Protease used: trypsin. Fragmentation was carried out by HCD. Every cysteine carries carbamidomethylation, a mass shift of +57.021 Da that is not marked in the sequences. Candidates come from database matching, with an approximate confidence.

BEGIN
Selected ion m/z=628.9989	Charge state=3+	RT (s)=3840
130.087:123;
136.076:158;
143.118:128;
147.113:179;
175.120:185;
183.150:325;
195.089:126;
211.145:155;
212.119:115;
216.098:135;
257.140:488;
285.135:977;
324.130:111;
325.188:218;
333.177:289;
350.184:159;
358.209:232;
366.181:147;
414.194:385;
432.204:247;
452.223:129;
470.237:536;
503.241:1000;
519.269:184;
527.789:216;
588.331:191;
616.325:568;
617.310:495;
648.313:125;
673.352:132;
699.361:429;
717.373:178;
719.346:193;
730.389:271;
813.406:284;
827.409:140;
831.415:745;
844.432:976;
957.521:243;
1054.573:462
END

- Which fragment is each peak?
  y1 +K = 147.11; y3 +GE = 333.18; y4 +H = 470.24; y5 +F = 617.31; y6 +L = 730.39; y7 +N = 844.43; y8 +L = 957.52; y9 +P = 1054.57; y9(2+) = 527.79; b2 +HF = 285.14; b3 +F = 432.20; b4 +A = 503.24; b5 +I = 616.33; b6 +T = 717.37; b7 +N = 831.42; y1-17 = 130.09; y4-18 = 452.22; y7-17 = 827.41; b3-18 = 414.19; b6-18 = 699.36; b6-18(2+) = 350.18; b7-18 = 813.41; a2 = 257.14; a5 = 588.33; int(PL-28) = 183.15; int(HG) = 195.09; int(PL) = 211.15; int(TN) = 216.10; int(HGE) = 324.13; int(NPL) = 325.19; int(FFA) = 366.18

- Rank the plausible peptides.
  HFFAITNPLNLFHGEK (prob. 0.99)

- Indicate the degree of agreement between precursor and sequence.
  Computed m/z 628.9967, giving +3.5 ppm error.

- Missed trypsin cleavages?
  Missed cleavages: none.

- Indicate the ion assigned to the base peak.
  You are looking at b4 at m/z 503.241, which corresponds to the first 4 residues (HFFA), charge 1+.

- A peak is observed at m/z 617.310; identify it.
  The peak at m/z 617.310 is y5: the last 5 residues (FHGEK), charge 1+.